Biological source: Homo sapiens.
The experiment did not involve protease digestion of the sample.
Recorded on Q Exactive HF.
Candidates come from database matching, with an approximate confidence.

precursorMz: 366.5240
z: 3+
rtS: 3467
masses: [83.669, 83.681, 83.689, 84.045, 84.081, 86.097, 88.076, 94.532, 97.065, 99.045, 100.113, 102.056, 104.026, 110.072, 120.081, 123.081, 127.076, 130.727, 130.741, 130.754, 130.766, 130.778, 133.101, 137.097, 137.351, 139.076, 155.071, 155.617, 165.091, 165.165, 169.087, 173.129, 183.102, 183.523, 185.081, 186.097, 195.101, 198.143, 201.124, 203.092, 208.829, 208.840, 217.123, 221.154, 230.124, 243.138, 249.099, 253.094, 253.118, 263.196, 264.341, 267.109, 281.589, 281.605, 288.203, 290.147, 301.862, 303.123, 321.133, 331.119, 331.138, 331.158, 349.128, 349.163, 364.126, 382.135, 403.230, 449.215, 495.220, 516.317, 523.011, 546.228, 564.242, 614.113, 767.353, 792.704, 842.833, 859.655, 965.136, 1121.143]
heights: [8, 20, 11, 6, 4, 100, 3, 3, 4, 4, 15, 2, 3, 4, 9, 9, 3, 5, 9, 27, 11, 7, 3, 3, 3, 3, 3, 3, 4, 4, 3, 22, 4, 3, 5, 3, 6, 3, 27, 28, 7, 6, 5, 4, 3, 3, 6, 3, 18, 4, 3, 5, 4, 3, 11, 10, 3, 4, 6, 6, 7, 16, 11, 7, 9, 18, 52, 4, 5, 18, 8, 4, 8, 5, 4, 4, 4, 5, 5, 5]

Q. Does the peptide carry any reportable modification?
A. Negative.

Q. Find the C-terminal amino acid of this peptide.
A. L/I, that is, leucine or isoleucine.

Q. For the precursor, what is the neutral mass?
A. Multiplying (m/z − 1.00728) by 3 gives a neutral mass of 1096.550 Da.

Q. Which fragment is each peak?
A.
288.203  y2
403.230  y3
516.317  y4
267.109  b2
382.135  b3
495.220  b4
249.099  b2-H2O
364.126  b3-H2O
564.242  b5-H2O
102.056  a1
84.045  immonium E-H2O
86.097  immonium L/I
110.072  immonium H

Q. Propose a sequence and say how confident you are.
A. EHDISLDRI
Estimated probability: 99%

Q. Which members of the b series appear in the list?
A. b2, b3 and b4.

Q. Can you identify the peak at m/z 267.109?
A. The annotation at m/z 267.109 is b2, which stands for the first 2 residues (EH), charge 1+.